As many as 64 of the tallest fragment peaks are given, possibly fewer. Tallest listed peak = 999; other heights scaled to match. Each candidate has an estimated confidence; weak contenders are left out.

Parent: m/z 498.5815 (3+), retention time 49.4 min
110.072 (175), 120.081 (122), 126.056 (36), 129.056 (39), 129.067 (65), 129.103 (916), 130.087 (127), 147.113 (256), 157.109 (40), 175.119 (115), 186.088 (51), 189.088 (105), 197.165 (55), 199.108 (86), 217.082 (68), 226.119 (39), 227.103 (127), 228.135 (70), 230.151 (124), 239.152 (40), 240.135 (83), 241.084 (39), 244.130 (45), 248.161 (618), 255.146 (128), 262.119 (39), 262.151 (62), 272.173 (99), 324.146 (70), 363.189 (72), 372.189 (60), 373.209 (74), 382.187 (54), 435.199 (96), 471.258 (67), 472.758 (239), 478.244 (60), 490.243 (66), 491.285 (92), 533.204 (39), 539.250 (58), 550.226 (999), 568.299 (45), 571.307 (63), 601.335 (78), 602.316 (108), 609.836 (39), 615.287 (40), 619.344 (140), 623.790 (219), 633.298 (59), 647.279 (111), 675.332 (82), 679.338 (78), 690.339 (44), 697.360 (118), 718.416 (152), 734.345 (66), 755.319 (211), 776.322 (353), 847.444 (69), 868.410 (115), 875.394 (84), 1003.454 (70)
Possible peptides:
- RYDDPEVQKDTK 99%
Modifications: none; Calculated mass: 1492.7158 Da; Explained intensity: 69%; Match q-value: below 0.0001; Source protein: Stress-70 protein, mitochondrial (Hspa9, P38647); Stretches of unproven order: R1-D3
Explained peaks: 147.11 y1 +K | 248.16 y2 +T | 363.19 y3 +D | 491.29 y4 +K | 619.34 y5 +Q | 718.42 y6 +V | 472.76 y8²⁺ +PE | 435.20 b3 +RYD | 550.23 b4 +D | 647.28 b5 +P | 324.15 b5²⁺ | 776.32 b6 +E | 875.39 b7 +V | 1003.45 b8 +Q | 623.79 b10²⁺ +KD | 129.10 y1-H2O | 130.09 y1-NH3 | 230.15 y2-H2O | 601.34 y5-H2O | 602.32 y5-NH3 | 533.20 b4-NH3 | 189.09 int(DT-CO) | 199.11 int(PE-CO) | 217.08 int(DT) | 227.10 int(PE) | 228.14 int(VQ) | 244.13 int(KD) | 372.19 int(QKD) | 471.26 int(VQKD)

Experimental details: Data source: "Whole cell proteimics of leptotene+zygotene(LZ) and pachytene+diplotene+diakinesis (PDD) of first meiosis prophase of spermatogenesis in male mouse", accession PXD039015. Species: Mus musculus. The study asks how L-2-hydroxyglutarate made by the testis-specific lactate dehydrogenase C affects centromeres and heterochromatin during male meiosis. This dataset compares whole-cell proteomes of FACS-sorted leptotene/zygotene cells with pachytene/diplotene/diakinesis germ cells from reporter mouse testes, with five to six replicates per stage. Peptides were generated by digestion with trypsin. Precursors were fragmented using HCD; instrument: Q Exactive Plus.